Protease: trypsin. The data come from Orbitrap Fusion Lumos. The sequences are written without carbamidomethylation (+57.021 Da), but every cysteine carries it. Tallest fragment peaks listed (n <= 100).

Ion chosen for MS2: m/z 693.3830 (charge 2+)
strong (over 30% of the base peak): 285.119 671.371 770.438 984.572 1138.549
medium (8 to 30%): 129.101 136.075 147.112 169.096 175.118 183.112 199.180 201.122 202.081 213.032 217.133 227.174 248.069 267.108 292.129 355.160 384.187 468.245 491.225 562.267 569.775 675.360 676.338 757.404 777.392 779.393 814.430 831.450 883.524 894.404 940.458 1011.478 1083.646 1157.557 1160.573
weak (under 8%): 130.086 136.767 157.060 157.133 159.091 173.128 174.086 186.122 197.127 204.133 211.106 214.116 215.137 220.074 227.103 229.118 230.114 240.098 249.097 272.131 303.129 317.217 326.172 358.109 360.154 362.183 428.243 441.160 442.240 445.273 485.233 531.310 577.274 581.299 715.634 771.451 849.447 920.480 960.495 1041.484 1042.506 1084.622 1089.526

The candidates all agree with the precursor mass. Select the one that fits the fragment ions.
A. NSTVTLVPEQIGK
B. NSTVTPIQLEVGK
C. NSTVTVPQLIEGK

A

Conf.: secure
Fragment assignments: 147.112 = y1, 204.133 = y2, 317.217 = y3, 445.273 = y4, 671.371 = y6, 770.438 = y7, 883.524 = y8, 984.572 = y9, 1083.646 = y10, 202.081 = b2, 303.129 = b3, 129.101 = y1-H2O, 130.086 = y1-NH3, 186.122 = y2-H2O, 285.119 = b3-H2O, 384.187 = b4-H2O, 485.233 = b5-H2O, 174.086 = a2, 326.172 = internal VPE, 355.160 = internal PEQ, 468.245 = internal PEQI